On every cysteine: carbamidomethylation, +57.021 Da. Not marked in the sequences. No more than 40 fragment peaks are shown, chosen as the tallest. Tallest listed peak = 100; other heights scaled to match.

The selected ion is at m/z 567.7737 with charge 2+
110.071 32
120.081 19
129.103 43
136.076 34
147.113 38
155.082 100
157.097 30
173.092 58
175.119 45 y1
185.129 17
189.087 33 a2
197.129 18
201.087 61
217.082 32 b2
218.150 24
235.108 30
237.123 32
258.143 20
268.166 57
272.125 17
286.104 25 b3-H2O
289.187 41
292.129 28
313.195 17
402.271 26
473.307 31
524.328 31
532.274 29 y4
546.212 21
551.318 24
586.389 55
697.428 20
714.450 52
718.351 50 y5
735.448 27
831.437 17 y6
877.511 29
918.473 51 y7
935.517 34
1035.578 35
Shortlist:
1) SESLWVEER, probability 99%
Modified residues: none
Chemical formula: C49H75N13O18
Calculated mass: 1133.5353 Da
Precursor error: -2.2 ppm
Matched intensity: 20%
Bond coverage: 5 of 8
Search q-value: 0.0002
Protein match: Ectonucleotide pyrophosphatase/phosphodiesterase family member 3 (ENPP3, P15396)
Protein positions: 822-830
Protein's organism: Bos taurus
Observed mass: 1133.533 Da
Stretches of unproven order: S1-E2, V6-E8
Likely also present: VGTYQLAIAAK, charge 2, m/z 567.83; its peaks: 147.113 (y1) | 157.097 (b2) | 218.150 (y2) | 258.143 (b3) | 289.187 (y3) | 402.271 (y4) | 473.307 (y5) | 586.389 (y6) | 714.450 (y7) | 877.511 (y8) | 1035.578 (y10)

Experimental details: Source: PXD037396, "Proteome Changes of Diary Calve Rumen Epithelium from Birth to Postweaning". The specimen is from Bos taurus. The sample: strain: Holstein; material: rumen epithelium. Proteins were cut into peptides with trypsin. Fragmentation: HCD; instrument: Q Exactive HF.